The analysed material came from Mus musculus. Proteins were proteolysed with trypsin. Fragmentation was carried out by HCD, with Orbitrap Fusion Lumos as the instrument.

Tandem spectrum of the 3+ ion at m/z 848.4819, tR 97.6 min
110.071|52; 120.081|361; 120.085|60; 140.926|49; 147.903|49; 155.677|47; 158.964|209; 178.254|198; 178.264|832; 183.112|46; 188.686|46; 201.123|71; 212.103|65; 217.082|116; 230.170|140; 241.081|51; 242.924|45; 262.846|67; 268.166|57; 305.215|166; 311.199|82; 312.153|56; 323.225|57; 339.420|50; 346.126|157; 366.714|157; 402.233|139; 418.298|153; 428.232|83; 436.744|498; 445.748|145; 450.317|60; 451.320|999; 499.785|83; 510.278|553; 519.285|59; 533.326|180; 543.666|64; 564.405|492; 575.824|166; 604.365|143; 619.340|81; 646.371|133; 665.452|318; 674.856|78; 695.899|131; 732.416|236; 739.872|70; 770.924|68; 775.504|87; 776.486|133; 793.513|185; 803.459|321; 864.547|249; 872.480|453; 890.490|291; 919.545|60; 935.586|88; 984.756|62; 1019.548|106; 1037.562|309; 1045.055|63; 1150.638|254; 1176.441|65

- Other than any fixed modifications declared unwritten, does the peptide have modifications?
  Yes, list a TMTpro tag on the N-terminus and a TMTpro tag on K18.

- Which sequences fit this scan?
  1. (+304.21)-LDAQASFLSEELAAQTIK(+304.21), probability 99%

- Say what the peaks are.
  y1 451.320, y2 564.405, y3 665.452, y4 793.513, y5 864.547, y6 935.586, b1 418.298, b2 533.326, b3 604.365, b4 732.416, b5 803.459, b6 890.490, b7 1037.562, b8 1150.638, y4-H2O 775.504, y4-NH3 776.486, b6-H2O 872.480, b7-H2O 1019.548, LS-H2O internal 183.112, LS internal 201.123, SE internal 217.082, SEE internal 346.126, F immonium 120.081, tag ion 305.215

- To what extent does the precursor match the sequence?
  The deviation from the calculated m/z of 848.4786 is +3.9 ppm.

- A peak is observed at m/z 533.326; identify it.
  What appears at m/z 533.326 is b2, namely the first 2 residues (LD), charge 1+.